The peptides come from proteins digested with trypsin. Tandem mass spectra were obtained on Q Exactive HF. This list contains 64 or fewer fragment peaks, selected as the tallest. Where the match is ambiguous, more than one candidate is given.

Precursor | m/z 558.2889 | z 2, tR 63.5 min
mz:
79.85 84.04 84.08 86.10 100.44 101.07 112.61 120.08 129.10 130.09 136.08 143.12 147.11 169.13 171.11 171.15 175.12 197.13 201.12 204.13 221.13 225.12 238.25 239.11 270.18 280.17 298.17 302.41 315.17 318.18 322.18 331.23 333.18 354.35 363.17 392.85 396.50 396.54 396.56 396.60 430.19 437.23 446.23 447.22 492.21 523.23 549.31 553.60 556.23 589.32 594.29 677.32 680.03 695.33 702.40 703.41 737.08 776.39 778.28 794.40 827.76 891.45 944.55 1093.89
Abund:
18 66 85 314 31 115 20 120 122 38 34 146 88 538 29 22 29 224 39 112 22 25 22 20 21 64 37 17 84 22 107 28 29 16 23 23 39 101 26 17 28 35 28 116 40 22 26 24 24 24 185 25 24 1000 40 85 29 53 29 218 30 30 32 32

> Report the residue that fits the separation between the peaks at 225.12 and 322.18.
They sit 97.06 apart, and that matches proline (P) (residue mass 97.05).

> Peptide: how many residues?
The peptide has 10 residues.

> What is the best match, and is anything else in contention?
[Gln->pyro-Glu]-QLPVTFNEGK
Estimated confidence: firm

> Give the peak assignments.
a1 (84.04) | K-NH3 immonium (84.08) | L/I immonium (86.10) | Q immonium (101.07) | F immonium (120.08) | y1-H2O (129.10) | y1-NH3 (130.09) | y1 (147.11) | a2 (197.13) | internal VT (201.12) | y2 (204.13) | b2 (225.12) | internal PVT-H2O (280.17) | internal PVT (298.17) | y3-H2O (315.17) | b3 (322.18) | y3 (333.18) | internal TFN (363.17) | y4-NH3 (430.19) | y8-H2O++ (437.23) | y8++ (446.23) | y4 (447.22) | internal TFNE (492.21) | y5 (594.29) | y6-H2O (677.32) | y6 (695.33) | y7-H2O (776.39) | y7 (794.40) | y8 (891.45)

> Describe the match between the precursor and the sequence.
Theory gives m/z 558.2902; the error is then -2.4 ppm.

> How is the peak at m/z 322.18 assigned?
The peak at m/z 322.18 comes from b3, that is, the first 3 residues (QLP), charge 1+.

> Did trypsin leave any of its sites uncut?
None.